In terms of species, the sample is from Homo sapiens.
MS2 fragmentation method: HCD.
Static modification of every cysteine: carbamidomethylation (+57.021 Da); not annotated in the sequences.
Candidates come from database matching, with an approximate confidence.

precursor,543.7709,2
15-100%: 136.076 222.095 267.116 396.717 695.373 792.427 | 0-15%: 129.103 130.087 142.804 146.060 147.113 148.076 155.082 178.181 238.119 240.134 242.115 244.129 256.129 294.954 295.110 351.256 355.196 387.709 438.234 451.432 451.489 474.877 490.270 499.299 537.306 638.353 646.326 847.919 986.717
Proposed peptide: MYPGTVYQK
Posterior probability: 99%
Also possible: -
Chemical formula: C50H75N11O14S; Theoretical neutral mass: 1085.5216 Da; Mass error: +5.2 ppm; Intensity explained: 75%; Backbone bonds with an ion: 6 of 8; From protein: SET domain-containing protein 9 (SETD9, Q8NE22); Organism: Homo sapiens; Residues the ladder does not order: M1-Y2, Y7-Q8
Annotated peaks: 147.113 y1 | 438.234 y3 | 537.306 y4 | 638.353 y5 | 695.373 y6 | 792.427 y7 | 396.717 y7^2 | 295.110 b2 | 129.103 y1-18 | 130.087 y1-17 | 387.709 y7-18^2 | 267.116 a2 | 155.082 internal PG | 238.119 internal PGT-18 | 256.129 internal PGT | 355.196 internal PGTV | 136.076 immonium Y